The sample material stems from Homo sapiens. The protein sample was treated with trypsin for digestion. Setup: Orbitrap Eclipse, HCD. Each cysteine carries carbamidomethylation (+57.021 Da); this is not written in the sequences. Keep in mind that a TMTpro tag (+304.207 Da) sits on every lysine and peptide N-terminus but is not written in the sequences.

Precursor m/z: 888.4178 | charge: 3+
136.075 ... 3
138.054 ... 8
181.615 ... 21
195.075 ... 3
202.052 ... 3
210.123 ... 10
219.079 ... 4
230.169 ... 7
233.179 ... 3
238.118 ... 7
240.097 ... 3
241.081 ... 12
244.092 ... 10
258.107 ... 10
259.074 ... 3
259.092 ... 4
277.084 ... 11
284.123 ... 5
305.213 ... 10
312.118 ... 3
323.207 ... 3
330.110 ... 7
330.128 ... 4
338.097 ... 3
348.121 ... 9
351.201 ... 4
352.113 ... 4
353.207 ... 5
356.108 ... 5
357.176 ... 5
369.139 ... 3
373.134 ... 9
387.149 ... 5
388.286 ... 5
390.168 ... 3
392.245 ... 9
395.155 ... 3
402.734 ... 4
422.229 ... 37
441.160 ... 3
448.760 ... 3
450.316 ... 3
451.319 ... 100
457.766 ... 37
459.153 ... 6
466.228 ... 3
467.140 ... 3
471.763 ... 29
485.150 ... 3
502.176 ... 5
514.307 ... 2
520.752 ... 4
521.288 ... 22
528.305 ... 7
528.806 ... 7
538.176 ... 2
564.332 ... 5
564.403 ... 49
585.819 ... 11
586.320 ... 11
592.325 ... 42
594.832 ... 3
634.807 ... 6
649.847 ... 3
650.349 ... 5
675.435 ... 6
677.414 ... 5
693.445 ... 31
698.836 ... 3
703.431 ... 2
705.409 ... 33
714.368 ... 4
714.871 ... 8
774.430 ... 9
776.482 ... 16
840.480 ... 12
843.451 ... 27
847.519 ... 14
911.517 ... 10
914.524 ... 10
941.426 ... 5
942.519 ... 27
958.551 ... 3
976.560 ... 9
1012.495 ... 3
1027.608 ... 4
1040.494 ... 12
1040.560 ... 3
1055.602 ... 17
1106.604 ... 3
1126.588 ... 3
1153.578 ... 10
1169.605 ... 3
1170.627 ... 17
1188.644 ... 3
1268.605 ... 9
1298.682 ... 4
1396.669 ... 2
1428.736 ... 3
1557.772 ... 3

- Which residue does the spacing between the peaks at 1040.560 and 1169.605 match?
  Observed difference: 129.045. Matching residue: glutamate (E). Residue mass: 129.043.

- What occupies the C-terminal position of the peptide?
  Lysine, symbol K.

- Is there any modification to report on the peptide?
  Yes, the peptide bears phosphorylation on S5, phosphorylation on S6 and oxidation on M14.

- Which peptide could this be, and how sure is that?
  SEALS[Phospho]S[Phospho]VLDQEEAM[Oxidation]EIK (confident, 99%)

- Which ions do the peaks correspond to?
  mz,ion
451.319,y1
564.403,y2
693.445,y3
840.480,y4
911.517,y5
1040.560,y6
1169.605,y7
392.245,b1
521.288,b2
592.325,b3
705.409,b4
675.435,y3-H2O
776.482,y4-CH4SO
847.519,y5-CH4SO
976.560,y6-CH4SO
774.430,b5-H3PO4
941.426,b6-H3PO4
1040.494,b7-H3PO4
1153.578,b8-H3PO4
1268.605,b9-H3PO4
1396.669,b10-H3PO4
564.332,a3
677.414,a4
312.118,internal EEA-H2O
330.110,internal EAM[Oxidation]-H2O
330.128,internal EEA
348.121,internal EAM[Oxidation]
357.176,internal LDQ
369.139,internal QEE-H2O
373.134,internal DQE
387.149,internal QEE
390.168,internal M[Oxidation]EI
502.176,internal DQEE
305.213,cleaved tag

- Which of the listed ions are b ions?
  b1, b2, b3 and b4.